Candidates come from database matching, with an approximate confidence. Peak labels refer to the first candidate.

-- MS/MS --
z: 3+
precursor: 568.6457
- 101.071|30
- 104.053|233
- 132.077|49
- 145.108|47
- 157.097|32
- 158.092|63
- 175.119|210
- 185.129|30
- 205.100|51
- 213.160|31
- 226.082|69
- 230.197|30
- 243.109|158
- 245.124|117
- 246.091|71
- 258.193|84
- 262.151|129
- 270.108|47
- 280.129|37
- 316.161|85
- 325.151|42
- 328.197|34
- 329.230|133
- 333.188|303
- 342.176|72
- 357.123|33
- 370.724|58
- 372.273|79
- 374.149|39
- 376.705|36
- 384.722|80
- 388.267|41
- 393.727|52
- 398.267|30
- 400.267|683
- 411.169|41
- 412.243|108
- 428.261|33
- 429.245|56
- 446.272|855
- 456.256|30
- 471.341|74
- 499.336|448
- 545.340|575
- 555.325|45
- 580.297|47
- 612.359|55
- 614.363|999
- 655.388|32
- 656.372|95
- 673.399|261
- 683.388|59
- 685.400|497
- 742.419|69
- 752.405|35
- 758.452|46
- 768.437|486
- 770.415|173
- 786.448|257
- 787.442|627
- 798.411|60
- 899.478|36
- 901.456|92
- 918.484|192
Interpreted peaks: 175.12: y1; 262.15: y2; 333.19: y3; 446.27: y4; 545.34: y5; 673.40: y6; 787.44: y7; 918.48: y8; 258.19: b1; 329.23: b2; 400.27: b3; 499.34: b4; 614.36: b5; 685.40: b6; 786.45: b7; 158.09: y1-NH3; 245.12: y2-NH3; 316.16: y3-NH3; 428.26: y4-H2O; 429.25: y4-NH3; 655.39: y6-H2O; 656.37: y6-NH3; 328.20: y6-H2O(2+); 770.42: y7-NH3; 901.46: y8-NH3; 768.44: b7-H2O; 899.48: b8-H2O; 230.20: a1; 372.27: a3; 471.34: a4; 758.45: a7; 185.13: int LA; 213.16: int VL; 243.11: int NQ; 246.09: int MN; 342.18: int NQV; 374.15: int MNQ; 101.07: imm Q; 104.05: imm M; 145.11: intact tag
Peptide matches:
1. [+144.1021]-LAAVDATMNQVLASR	0.99
Mods: an iTRAQ 4-plex tag on the N-terminus
Intensity explained: 88%
Source protein: Protein disulfide-isomerase A6 (Pdia6, Q3TML0)
Observed mass: 1702.915 Da
Order not fixed by the main ion series: none

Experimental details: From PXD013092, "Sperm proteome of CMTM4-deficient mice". The sample is from Mus musculus. The proteins underwent trypsin digestion. What were the spectra measured on? Q Exactive.